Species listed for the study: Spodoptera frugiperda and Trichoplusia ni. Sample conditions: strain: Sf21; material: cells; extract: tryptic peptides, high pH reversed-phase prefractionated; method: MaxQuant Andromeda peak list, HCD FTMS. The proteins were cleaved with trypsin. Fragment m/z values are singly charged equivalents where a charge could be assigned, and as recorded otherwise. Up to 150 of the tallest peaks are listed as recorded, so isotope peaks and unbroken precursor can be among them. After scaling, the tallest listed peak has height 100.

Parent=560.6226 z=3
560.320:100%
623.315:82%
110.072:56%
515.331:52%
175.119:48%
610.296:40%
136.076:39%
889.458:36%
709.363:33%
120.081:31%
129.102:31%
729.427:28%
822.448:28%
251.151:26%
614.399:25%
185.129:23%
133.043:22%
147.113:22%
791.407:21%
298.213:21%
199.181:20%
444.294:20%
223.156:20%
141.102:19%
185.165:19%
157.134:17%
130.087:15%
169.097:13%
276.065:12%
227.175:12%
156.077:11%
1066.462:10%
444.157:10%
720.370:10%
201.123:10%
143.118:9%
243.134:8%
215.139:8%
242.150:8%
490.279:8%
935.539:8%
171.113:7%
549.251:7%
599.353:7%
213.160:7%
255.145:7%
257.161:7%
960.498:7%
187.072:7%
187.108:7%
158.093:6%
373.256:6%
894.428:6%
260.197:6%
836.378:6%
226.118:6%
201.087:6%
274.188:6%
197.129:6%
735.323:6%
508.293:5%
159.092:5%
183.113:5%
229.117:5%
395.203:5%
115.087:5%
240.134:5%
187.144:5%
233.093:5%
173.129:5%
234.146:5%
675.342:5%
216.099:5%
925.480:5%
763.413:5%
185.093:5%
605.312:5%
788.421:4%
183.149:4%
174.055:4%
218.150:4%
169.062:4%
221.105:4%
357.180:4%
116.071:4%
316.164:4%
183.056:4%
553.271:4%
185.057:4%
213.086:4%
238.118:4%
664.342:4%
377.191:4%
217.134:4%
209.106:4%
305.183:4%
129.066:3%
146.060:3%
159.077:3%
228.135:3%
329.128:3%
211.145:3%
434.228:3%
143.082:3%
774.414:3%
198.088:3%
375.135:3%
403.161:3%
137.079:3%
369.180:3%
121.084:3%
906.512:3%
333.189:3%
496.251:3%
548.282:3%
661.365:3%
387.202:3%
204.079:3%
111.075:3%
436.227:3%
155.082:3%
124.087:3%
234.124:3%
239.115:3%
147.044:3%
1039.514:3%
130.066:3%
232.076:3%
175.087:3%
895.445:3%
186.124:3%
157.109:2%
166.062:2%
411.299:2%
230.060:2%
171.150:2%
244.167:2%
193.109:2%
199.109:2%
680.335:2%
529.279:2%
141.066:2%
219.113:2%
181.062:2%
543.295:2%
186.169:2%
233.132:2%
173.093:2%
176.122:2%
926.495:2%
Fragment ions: 110.072: H immonium, 111.075: H immonium 13C, 115.087: internal AA-CO, 133.043: C(cam) immonium, 141.102: internal PA-CO, 143.082: internal AA, 143.118: internal IG-CO, 157.109: y1-H2O+, 158.093: y1-NH3+, 169.097: internal PA, 171.113: internal IG, 173.129: internal SI-CO, 175.119: y1+, 176.122: y1+ 13C, 183.113: internal SI-H2O, 185.093: internal DP-CO, 201.123: internal SI, 204.079: internal AC[Carbamidomethyl]-CO, 213.086: internal DP, 223.156: a2+, 229.117: internal ID, 232.076: internal AC[Carbamidomethyl], 242.150: internal VAA, 251.151: b2+, 257.161: y2-NH3+, 274.188: y2+, 276.065: internal C[Carbamidomethyl]D, 329.128: internal PAC[Carbamidomethyl], 357.180: internal DVAA, 373.256: y3+, 375.135: internal C[Carbamidomethyl]DV, 377.191: b4-H2O+, 387.202: b8-H2O++, 395.203: b4+, 436.227: y8-H2O++, 444.157: internal DPAC[Carbamidomethyl], 444.294: y4+, 490.279: b5-H2O+, 508.293: b5+, 515.331: y5+, 529.279: y10++, 605.312: b6-H2O+, 614.399: y6+, 623.315: b6+, 720.370: b7+, 729.427: y7+, 763.413: a8+, 791.407: b8+, 889.458: y8+, 960.498: y9+, 1066.462: b10+
Ranking:
1. HIGSIDPAC[Carbamidomethyl]DVAAVVR, 99%
Chemical formula: C71H118N22O23S | Theoretical neutral mass: 1678.8461 Da | Explained intensity: 46% | Measured neutral mass: 1678.846 Da